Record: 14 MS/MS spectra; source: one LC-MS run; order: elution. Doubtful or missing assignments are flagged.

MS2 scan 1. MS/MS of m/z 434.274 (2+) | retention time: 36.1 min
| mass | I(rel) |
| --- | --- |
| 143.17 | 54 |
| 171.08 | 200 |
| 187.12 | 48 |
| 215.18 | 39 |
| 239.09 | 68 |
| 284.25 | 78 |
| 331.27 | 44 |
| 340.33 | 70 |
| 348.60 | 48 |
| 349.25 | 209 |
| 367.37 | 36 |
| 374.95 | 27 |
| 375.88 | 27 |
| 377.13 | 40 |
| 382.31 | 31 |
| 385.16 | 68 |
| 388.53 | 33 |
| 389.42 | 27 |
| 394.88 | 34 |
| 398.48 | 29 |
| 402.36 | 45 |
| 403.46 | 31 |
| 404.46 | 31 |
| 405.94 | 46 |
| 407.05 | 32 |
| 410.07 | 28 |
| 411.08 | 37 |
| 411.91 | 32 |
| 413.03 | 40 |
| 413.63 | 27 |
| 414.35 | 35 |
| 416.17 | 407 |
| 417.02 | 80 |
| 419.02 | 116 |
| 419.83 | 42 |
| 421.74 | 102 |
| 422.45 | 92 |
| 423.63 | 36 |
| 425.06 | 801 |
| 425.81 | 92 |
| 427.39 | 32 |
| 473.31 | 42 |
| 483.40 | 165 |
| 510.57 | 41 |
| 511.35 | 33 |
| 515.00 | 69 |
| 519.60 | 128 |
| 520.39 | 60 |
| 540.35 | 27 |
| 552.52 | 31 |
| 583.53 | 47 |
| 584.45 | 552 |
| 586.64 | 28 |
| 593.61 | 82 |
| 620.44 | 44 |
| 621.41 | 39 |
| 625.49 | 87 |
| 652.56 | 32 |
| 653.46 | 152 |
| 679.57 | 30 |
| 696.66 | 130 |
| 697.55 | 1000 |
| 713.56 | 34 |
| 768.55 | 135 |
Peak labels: 143.17 (a2); 171.08 (b2); 284.25 (b3); 349.25 (y6^2+); 367.37 (b4-H2O); 382.31 (y3); 425.06 (precursor-H2O^2+); 483.40 (y4); 584.45 (y5); 679.57 (y6-H2O); 697.55 (y6); 713.56 (b7); 768.55 (y7)
Proposed sequence: VAITTQVK(+8)
Match confidence: 99%
Observed mass: 866.533 Da
Stretches of unproven order: Q6-V7

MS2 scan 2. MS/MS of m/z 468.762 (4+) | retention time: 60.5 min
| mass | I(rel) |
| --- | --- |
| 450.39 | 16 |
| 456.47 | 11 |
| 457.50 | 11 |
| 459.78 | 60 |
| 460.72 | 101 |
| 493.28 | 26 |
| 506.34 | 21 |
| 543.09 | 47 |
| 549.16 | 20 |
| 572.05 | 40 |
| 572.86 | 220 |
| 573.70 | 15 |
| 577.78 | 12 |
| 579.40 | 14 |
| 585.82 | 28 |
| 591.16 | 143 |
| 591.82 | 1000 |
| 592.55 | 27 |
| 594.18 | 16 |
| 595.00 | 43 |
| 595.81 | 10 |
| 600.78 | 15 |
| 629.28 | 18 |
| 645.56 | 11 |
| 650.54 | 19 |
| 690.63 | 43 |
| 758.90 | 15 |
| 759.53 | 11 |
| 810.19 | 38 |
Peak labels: 460.72 (y11^3+); 493.28 (b5); 549.16 (y13^3+); 572.86 (y14^3+); 591.82 (y15^3+); 690.63 (y11^2+)
Proposed sequence: VGAQHPQYVVR(+10)PFIDK(+8)
Match confidence: 85%
Observed mass: 1871.019 Da
Stretches of unproven order: Q4-H5, P6-K16

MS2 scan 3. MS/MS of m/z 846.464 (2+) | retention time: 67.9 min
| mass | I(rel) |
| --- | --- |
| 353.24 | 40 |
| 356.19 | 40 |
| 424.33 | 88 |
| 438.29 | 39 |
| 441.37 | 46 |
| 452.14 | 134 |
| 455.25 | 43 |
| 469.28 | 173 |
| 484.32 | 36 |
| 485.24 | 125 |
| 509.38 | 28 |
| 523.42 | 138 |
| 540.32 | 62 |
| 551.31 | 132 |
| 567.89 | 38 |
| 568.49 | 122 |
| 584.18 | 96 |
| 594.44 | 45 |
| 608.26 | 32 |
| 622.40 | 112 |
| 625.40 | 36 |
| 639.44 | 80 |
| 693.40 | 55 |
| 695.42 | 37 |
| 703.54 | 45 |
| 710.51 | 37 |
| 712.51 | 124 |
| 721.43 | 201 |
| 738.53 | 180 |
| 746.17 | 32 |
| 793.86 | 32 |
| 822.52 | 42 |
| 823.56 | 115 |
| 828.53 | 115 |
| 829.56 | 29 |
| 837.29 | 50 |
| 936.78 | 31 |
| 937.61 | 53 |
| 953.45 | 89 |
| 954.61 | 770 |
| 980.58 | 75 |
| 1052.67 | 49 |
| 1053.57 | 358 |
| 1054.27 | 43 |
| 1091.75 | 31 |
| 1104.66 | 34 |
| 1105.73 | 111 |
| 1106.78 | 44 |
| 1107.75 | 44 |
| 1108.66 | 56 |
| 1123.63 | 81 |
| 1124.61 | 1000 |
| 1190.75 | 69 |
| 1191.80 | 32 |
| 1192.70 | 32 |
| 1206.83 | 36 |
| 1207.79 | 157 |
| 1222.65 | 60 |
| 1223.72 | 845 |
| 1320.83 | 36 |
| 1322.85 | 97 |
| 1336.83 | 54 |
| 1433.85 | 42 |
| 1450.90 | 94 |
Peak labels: 353.24 (y3-NH3); 356.19 (b4); 441.37 (a5); 452.14 (b5-NH3); 469.28 (b5); 485.24 (y4); 540.32 (a6); 551.31 (b6-NH3); 568.49 (b6); 584.18 (y5); 622.40 (b7-NH3); 639.44 (b7); 695.42 (y6-NH3); 710.51 (a8); 712.51 (y6); 721.43 (b8-NH3); 738.53 (b8); 822.52 (y7-H2O); 823.56 (y7-NH3); 937.61 (y8-NH3); 954.61 (y8); 980.58 (b10); 1053.57 (y9); 1091.75 (b11-NH3); 1108.66 (b11); 1124.61 (y10); 1190.75 (b12-NH3); 1191.80 (b12-NH3 isotope); 1206.83 (y11-NH3); 1207.79 (b12); 1223.72 (y11); 1322.85 (b13); 1336.83 (y12); 1450.90 (y13 or b14)
Proposed sequence: LGANIVAVNQQVDQSK(+8)
Match confidence: 99%
Observed mass: 1690.913 Da
Stretches of unproven order: L1-N4, N9-Q10, Q14-K16

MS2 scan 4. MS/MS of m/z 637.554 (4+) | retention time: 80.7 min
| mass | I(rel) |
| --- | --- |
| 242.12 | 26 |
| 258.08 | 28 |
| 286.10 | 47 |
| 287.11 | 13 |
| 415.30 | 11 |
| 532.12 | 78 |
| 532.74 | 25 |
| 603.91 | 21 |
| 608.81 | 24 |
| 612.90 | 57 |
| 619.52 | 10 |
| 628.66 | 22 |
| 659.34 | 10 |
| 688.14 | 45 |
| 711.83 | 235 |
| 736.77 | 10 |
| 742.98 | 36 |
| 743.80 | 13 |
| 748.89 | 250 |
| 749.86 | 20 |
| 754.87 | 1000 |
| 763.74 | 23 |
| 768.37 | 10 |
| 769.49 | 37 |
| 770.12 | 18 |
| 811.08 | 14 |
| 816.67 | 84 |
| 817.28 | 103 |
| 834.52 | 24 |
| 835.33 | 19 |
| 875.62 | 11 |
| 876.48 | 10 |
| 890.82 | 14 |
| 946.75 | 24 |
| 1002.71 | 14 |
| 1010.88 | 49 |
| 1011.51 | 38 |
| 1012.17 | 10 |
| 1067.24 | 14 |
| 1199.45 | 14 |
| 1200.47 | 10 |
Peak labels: 242.12 (y2); 258.08 (a2); 286.10 (b2); 532.12 (y9^2+); 628.66 (b11^2+); 688.14 (y18^3+); 742.98 (b13^2+); 748.89 (y20-H2O^3+); 754.87 (y20^3+); 816.67 (y21^3+); 834.52 (y14^2+)
Proposed sequence: VWEASGHLNNFNDPMIDNK(+8)DSK(+8)
Match confidence: 99%
Observed mass: 2546.187 Da
Stretches of unproven order: E3-A4, S5-L8, N9-F11, N12-D13, P14-D20, S21-K22

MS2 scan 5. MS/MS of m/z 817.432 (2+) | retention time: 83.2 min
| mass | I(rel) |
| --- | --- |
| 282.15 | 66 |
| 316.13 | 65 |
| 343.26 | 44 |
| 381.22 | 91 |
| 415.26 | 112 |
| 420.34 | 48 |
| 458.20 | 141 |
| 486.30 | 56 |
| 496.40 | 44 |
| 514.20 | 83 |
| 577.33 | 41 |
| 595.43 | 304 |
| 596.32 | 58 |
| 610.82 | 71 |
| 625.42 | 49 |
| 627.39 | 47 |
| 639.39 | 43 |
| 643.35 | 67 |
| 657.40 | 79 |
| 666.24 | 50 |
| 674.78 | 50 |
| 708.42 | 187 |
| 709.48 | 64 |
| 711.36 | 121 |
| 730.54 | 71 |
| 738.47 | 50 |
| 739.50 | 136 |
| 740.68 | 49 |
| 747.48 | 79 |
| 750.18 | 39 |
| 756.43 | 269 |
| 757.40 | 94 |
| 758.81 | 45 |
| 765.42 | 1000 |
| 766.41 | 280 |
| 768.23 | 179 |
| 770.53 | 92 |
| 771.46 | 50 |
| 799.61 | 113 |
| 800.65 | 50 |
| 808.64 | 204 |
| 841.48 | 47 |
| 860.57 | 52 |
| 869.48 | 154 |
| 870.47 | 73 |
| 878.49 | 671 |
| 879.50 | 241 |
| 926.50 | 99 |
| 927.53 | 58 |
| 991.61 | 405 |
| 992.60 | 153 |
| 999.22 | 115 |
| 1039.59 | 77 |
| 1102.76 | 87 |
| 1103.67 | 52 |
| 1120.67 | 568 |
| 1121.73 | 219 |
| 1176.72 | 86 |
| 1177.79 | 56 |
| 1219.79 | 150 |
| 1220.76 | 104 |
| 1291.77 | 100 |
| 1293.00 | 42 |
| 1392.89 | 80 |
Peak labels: 343.26 (y3); 415.26 (b4); 458.20 (y4); 486.30 (a5); 514.20 (b5); 577.33 (y5-H2O); 595.43 (y5); 596.32 (y5 isotope); 625.42 (b6-H2O); 643.35 (b6); 708.42 (y6); 709.48 (y6 isotope); 738.47 (b7-H2O); 739.50 (y13^2+); 747.48 (y7-H2O); 756.43 (b7); 757.40 (b7 isotope); 765.42 (y7); 766.41 (y7 isotope); 768.23 (y14^2+); 808.64 (precursor-H2O^2+); 841.48 (a8); 860.57 (y8-H2O); 869.48 (b8); 870.47 (b8 isotope); 878.49 (y8); 879.50 (y8 isotope); 926.50 (b9); 927.53 (b9 isotope); 991.61 (y9); 992.60 (y9 isotope); 1039.59 (b10); 1120.67 (y10); 1121.73 (y10 isotope); 1176.72 (b11); 1177.79 (b11 isotope); 1219.79 (y11); 1220.76 (y11 isotope); 1291.77 (b12); 1392.89 (b13)
Proposed sequence: VGEEVEIIGLHDTSK(+8)
Match confidence: 99%
Observed mass: 1632.849 Da
Stretches of unproven order: S14-K15

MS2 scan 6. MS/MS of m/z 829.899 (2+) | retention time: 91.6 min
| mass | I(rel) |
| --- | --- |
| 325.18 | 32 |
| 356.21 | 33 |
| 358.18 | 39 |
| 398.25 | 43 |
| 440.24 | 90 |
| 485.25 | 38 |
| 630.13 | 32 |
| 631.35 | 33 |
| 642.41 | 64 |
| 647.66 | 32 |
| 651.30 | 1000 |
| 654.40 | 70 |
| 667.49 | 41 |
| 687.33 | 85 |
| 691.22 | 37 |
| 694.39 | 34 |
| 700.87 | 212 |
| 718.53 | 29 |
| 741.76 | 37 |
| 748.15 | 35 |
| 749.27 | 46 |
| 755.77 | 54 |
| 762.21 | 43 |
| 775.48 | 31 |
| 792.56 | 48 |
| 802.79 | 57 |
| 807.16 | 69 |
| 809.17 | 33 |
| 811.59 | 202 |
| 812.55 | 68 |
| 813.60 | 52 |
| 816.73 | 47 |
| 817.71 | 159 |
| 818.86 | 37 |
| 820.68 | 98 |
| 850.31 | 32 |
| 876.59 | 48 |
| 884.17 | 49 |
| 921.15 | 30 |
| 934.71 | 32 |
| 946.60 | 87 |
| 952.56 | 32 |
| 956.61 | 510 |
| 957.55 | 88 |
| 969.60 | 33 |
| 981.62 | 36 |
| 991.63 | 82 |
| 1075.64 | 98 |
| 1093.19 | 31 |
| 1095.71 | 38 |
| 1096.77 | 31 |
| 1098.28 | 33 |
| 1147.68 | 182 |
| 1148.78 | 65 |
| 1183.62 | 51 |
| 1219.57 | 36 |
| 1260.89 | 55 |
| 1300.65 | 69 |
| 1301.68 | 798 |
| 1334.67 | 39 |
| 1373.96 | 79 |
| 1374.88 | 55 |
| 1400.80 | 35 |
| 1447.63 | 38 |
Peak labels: 325.18 (y3); 358.18 (b3); 440.24 (y4); 651.30 (y11^2+); 654.40 (y6); 700.87 (y12^2+); 817.71 (y7); 818.86 (y7 isotope); 820.68 (precursor-H2O^2+); 946.60 (y8); 1075.64 (y9); 1219.57 (b10); 1301.68 (y11); 1334.67 (b11); 1400.80 (y12); 1447.63 (b12)
Proposed sequence: EEVPEEEYTIDIGK(+8)
Match confidence: 99%
Observed mass: 1657.783 Da
Stretches of unproven order: P4-E5, T9-I10, G13-K14

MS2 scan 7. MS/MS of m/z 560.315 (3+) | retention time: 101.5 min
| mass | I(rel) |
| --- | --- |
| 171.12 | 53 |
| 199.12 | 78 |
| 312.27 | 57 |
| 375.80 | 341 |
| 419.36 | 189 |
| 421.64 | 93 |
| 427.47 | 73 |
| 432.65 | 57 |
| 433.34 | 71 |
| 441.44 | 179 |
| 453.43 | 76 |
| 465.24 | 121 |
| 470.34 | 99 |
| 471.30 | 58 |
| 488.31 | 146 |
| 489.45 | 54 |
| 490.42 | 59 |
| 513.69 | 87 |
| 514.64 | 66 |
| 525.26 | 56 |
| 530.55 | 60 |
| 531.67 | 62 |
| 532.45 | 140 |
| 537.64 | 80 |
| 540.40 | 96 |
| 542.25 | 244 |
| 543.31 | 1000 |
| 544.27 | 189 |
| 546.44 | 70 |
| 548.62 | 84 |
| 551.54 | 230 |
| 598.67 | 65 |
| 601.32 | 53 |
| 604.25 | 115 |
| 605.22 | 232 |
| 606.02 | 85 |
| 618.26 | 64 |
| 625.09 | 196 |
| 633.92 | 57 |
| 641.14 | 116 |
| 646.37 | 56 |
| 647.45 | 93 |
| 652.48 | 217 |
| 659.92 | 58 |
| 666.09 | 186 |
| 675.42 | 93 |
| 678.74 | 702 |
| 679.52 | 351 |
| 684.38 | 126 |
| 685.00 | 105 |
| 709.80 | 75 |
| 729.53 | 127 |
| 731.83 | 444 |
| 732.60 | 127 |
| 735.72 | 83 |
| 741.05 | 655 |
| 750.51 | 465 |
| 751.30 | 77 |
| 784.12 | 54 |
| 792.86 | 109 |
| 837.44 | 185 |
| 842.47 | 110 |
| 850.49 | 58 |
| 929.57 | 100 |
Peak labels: 171.12 (a2); 199.12 (b2); 312.27 (b3); 375.80 (y7^2+); 419.36 (y8^2+); 465.24 (b10^2+ or y4-H2O); 470.34 (b5); 540.40 (y5); 601.32 (b6); 605.22 (y12^2+); 625.09 (y13-H2O^2+); 633.92 (y13^2+); 684.38 (y14^2+); 729.53 (b8); 741.05 (y15^2+); 750.51 (y7); 837.44 (y8); 842.47 (b9); 929.57 (b10)
Proposed sequence: VVITGMGALSPIGNDVK(+8)
Match confidence: 99%
Observed mass: 1677.923 Da
Stretches of unproven order: G7-A8, P11-I12, G13-K17

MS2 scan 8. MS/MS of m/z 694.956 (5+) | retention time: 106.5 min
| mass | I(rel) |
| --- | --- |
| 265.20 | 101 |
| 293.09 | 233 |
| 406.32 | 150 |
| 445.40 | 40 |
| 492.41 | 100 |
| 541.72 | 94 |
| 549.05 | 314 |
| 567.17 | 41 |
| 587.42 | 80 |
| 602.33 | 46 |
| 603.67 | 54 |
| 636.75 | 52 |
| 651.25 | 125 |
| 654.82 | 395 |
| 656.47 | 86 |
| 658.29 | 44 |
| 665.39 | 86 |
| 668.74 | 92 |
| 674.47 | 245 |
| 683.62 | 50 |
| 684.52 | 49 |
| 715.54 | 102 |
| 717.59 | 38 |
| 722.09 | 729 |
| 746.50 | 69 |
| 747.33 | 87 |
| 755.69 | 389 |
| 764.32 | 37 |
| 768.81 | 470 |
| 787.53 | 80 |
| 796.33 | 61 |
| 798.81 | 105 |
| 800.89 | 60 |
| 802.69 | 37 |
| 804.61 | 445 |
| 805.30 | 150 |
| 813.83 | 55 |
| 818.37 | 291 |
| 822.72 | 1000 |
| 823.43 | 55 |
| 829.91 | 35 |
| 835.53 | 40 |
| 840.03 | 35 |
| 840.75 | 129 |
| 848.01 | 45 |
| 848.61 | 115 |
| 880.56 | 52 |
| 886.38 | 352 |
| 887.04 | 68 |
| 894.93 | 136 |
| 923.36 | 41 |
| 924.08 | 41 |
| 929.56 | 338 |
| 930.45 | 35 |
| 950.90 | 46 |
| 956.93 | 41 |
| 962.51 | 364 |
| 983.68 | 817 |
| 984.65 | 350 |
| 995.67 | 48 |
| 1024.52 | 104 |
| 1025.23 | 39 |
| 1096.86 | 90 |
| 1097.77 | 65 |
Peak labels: 445.40 (y3); 587.42 (b6); 654.82 (b12^2+); 656.47 (y16^3+); 722.09 (y18^3+); 755.69 (y19^3+); 804.61 (y20^3+); 886.38 (y22^3+); 929.56 (b9 or y23^3+); 962.51 (y24^3+); 1024.52 (y26^3+ or y17-H2O^2+)
Proposed sequence: LASESVVENMFTPVHDDNLK(+8)NEVIEAK(+8)PYR(+10)
Match confidence: 35%
Observed mass: 3469.744 Da

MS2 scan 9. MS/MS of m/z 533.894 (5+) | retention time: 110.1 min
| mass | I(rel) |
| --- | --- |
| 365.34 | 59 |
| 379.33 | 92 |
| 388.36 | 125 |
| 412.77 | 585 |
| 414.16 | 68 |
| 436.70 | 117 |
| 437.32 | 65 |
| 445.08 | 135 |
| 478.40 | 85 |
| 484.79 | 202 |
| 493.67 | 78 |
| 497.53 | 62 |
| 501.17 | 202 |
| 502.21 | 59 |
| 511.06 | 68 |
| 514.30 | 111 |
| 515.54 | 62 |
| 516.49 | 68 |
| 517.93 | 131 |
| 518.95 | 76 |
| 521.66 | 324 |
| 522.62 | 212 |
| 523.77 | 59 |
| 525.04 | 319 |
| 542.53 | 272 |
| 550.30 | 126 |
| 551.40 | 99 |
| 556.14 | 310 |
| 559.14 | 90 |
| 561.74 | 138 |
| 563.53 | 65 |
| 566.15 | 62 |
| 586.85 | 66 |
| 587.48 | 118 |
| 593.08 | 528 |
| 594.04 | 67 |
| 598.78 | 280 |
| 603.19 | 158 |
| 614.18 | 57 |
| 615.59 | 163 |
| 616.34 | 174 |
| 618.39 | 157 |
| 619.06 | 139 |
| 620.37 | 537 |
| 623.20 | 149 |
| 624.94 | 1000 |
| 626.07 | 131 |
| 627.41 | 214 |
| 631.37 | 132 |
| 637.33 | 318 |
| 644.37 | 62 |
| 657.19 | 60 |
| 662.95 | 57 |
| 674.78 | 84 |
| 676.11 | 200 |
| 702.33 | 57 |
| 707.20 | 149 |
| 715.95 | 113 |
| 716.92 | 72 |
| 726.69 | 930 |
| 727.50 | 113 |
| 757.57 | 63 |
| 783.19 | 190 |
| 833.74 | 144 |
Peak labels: 379.33 (b6^2+); 388.36 (y3); 436.70 (b7^2+); 501.17 (y4 or b8^2+); 556.14 (y14^3+); 637.33 (y16^3+); 644.37 (b5); 676.11 (y11^2+); 715.95 (b12^2+); 726.69 (y12^2+); 757.57 (b6); 783.19 (y13^2+); 833.74 (y14^2+)
Proposed sequence: (cam)-ISKEELDQTLTDLHKENLLLQK
Match confidence: 70%
Observed mass: 2664.434 Da

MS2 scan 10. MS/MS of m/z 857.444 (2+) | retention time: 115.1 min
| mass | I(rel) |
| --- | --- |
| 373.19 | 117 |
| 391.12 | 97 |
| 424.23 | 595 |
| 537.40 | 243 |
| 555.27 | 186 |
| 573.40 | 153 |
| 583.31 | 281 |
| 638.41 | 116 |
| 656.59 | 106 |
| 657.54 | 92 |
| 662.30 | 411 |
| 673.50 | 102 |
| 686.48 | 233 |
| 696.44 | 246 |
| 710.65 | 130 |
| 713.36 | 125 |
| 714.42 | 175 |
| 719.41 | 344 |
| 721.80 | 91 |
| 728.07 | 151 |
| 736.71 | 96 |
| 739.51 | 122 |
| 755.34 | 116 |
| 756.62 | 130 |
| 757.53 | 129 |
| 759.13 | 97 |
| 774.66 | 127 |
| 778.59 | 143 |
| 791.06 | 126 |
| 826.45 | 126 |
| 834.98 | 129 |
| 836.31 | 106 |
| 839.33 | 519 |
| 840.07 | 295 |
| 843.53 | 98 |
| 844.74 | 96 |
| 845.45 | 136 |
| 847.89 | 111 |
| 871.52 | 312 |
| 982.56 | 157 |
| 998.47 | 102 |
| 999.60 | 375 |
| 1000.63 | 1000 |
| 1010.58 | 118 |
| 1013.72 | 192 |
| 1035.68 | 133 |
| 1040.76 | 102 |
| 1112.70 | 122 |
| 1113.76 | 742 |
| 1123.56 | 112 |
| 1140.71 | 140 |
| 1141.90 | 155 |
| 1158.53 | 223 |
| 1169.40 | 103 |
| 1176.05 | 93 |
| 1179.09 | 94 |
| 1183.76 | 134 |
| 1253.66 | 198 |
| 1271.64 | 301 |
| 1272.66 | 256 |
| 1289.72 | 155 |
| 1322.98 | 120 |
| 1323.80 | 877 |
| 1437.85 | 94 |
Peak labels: 373.19 (b3-H2O); 391.12 (b3); 573.40 (y5); 583.31 (b5-H2O); 662.30 (y12^2+); 686.48 (y6); 696.44 (b6-H2O); 714.42 (b6); 719.41 (y13^2+); 739.51 (y7-H2O); 757.53 (y7); 826.45 (b7-NH3); 843.53 (b7); 871.52 (y8); 982.56 (y9-H2O); 1000.63 (y9); 1010.58 (b9-H2O); 1113.76 (y10); 1323.80 (y12); 1437.85 (y13)
Proposed sequence: EFNPIIENALDTTTK(+8)
Match confidence: 99%
Observed mass: 1712.873 Da
Stretches of unproven order: E1-F2, P4-I5, D11-K15

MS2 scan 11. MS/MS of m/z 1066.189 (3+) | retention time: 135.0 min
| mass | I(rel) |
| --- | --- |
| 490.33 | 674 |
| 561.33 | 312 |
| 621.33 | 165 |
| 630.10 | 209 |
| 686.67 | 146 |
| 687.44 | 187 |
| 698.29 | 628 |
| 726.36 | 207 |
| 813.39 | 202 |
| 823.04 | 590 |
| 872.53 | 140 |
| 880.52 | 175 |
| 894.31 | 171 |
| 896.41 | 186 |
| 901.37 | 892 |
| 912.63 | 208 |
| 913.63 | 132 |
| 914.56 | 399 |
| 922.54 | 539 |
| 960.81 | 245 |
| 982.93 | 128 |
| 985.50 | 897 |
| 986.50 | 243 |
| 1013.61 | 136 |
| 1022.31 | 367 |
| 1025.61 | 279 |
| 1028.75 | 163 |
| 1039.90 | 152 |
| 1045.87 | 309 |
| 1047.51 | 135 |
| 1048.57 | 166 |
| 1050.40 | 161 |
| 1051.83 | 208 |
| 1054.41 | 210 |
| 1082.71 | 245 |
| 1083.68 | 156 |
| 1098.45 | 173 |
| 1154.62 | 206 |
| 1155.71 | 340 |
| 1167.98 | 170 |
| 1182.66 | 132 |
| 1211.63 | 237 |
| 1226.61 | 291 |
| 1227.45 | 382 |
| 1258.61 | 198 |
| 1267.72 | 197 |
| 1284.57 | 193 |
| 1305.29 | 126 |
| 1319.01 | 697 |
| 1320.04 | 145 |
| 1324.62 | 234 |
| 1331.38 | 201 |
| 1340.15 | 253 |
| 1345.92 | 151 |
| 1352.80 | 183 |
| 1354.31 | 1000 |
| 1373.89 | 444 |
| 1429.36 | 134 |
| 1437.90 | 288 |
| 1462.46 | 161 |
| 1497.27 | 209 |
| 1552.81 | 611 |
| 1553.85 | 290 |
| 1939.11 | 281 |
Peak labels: 490.33 (y4); 561.33 (y5); 630.10 (y11^2+); 687.44 (y12^2+); 698.29 (y6); 813.39 (y7); 823.04 (y15^2+); 880.52 (y16^2+); 896.41 (y8-H2O); 912.63 (b8 or b17^2+); 914.56 (y8); 922.54 (y25^3+); 985.50 (y9); 986.50 (y9 isotope); 1022.31 (y19^2+); 1025.61 (b9); 1050.40 (b19^2+); 1098.45 (y10); 1154.62 (b10); 1211.63 (b11); 1258.61 (y11); 1319.01 (b24^2+); 1324.62 (b12); 1354.31 (b25^2+); 1373.89 (y12); 1437.90 (b13); 1462.46 (b27-H2O^2+); 1552.81 (b14); 1553.85 (b14 isotope); 1939.11 (b18)
Proposed sequence: STEDR(+10)EALLEGLLDGTIDC(cam)IATDHAPHAR(+10)
Match confidence: 99%
Observed mass: 3195.545 Da
Stretches of unproven order: S1-D4, R5-L9, G15-I17, P26-R29

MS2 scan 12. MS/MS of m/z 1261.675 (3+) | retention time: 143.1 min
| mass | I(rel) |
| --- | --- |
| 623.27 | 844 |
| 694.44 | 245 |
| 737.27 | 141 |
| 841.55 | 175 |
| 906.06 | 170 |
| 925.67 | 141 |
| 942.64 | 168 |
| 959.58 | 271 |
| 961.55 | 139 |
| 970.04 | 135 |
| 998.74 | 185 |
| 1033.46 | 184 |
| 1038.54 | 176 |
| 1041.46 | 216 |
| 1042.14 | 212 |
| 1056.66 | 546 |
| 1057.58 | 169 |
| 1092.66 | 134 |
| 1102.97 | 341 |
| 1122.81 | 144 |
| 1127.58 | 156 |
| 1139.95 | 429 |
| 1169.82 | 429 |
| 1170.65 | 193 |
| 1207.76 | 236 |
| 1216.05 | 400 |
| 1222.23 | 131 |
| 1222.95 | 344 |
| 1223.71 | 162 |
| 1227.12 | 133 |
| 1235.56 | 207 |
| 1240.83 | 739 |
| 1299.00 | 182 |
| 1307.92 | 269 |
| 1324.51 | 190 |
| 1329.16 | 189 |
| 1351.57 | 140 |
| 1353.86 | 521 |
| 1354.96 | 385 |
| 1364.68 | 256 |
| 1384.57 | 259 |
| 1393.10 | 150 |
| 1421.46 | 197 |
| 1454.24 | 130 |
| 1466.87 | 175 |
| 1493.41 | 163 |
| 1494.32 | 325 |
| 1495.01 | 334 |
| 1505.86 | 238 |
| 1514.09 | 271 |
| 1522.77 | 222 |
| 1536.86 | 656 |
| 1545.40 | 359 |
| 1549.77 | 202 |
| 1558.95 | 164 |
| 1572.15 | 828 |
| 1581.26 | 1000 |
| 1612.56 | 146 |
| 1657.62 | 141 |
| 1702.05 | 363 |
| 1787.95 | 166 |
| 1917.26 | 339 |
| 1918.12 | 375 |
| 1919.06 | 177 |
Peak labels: 623.27 (y5); 694.44 (y6); 841.55 (y7); 925.67 (y8-NH3); 942.64 (y8); 998.74 (b9); 1038.54 (b18^2+ or y9-H2O); 1056.66 (y9); 1057.58 (y9 isotope); 1127.58 (b10); 1139.95 (y20^2+); 1169.82 (y10); 1170.65 (y10 isotope); 1207.76 (y21^2+); 1216.05 (b21^2+); 1240.83 (y11 or b11); 1299.00 (b23-H2O^2+); 1307.92 (b23^2+); 1329.16 (y23^2+); 1353.86 (y12); 1354.96 (y12 isotope); 1364.68 (b24^2+); 1384.57 (y24-H2O^2+); 1421.46 (b25^2+); 1466.87 (y13); 1505.86 (b13); 1514.09 (y26^2+); 1545.40 (b27^2+); 1572.15 (b28-H2O^2+); 1581.26 (b28^2+); 1702.05 (b15)
Proposed sequence: ALNDETLQIELEK(+8)PVPYINQLLALNTFAPQNEK(+8)
Match confidence: 99%
Observed mass: 3782.003 Da
Stretches of unproven order: A1-L7, Q8-I9, L11-E12, P14-V15, P16-Q20, L22-A23, P29-K33

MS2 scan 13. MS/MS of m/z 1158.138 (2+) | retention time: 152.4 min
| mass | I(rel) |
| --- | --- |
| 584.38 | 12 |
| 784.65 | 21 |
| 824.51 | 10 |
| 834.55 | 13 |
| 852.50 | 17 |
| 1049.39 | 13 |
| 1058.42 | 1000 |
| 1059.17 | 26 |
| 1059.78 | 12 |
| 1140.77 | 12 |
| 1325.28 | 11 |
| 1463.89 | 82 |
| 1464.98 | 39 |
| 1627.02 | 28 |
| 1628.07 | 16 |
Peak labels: 584.38 (y5); 784.65 (y7); 824.51 (a7); 834.55 (b7-H2O); 852.50 (b7); 1058.42 (y18^2+); 1463.89 (y13); 1464.98 (y13 isotope); 1627.02 (y14); 1628.07 (y14 isotope)
Proposed sequence: SLPPFFYPLNELISIGQMIK(+8)
Match confidence: 90%
Observed mass: 2314.261 Da
Stretches of unproven order: S1-L2, P3-F6, P8-I13, S14-I15, G16-K20

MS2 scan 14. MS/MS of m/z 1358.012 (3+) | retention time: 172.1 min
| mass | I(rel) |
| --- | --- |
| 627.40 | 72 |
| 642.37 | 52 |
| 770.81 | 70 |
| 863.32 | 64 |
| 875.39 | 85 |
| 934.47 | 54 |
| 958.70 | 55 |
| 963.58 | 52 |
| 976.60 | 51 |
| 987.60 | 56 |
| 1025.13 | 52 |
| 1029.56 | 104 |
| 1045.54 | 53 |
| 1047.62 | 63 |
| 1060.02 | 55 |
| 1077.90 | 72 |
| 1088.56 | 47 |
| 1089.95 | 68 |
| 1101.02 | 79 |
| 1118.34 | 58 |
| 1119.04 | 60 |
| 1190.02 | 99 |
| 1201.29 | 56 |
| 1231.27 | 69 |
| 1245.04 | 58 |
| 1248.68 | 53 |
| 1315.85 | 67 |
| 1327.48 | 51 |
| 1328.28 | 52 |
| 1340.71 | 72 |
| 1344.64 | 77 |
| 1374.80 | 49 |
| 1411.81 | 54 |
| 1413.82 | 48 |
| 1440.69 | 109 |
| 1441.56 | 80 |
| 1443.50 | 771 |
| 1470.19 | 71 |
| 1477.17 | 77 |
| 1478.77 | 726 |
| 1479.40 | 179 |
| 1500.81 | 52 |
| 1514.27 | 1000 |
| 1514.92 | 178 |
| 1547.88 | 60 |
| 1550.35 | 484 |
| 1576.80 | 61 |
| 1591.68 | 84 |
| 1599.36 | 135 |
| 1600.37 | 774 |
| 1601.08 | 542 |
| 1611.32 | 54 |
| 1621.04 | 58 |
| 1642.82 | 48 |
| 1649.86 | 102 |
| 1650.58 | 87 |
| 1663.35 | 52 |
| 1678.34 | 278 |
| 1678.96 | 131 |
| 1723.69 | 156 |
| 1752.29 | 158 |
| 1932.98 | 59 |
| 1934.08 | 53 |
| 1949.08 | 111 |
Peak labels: nothing assigned
Proposed sequence: no peptide assigned
Observed mass: 4071.014 Da

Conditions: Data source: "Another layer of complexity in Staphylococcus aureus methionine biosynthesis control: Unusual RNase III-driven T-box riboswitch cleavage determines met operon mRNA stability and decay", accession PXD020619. This one is from Staphylococcus aureus subsp. aureus str. Newman. The sample was digested using trypsin. Fragmentation method: CID. Fragment masses are of low resolution, good to about 0.5 m/z.